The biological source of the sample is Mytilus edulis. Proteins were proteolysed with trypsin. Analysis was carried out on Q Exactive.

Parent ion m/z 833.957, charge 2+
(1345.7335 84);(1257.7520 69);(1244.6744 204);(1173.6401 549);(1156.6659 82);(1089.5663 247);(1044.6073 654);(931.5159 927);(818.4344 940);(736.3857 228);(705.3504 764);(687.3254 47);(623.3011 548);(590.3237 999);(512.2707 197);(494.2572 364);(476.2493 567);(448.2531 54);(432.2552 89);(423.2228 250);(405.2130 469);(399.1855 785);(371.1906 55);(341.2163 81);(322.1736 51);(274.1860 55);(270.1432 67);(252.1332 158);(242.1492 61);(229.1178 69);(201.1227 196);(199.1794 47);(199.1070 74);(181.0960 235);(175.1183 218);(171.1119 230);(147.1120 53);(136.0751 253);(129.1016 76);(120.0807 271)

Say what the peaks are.
y1 175.12
y2 274.19
y4 432.26
y6 590.32
y7 705.35
y8 818.43
y9 931.52
y10 1044.61
y11 1173.64
y12 1244.67
y13 1345.73
b3 322.17
b4 423.22
b5 494.26
b6 623.30
b7 736.39
b4-H2O 405.21
b5-H2O 476.25
internal-AV 171.11
internal-PT-H2O 181.10
internal-PT 199.11
internal-LD-CO 201.12
internal-LD 229.12
internal-PTA-H2O 252.13
internal-PTA 270.14
internal-PTAE 399.19
internal-PTAEL 512.27

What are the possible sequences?
[Gln->pyro-Glu]-QLPTAELLLDGTSAVR - near certain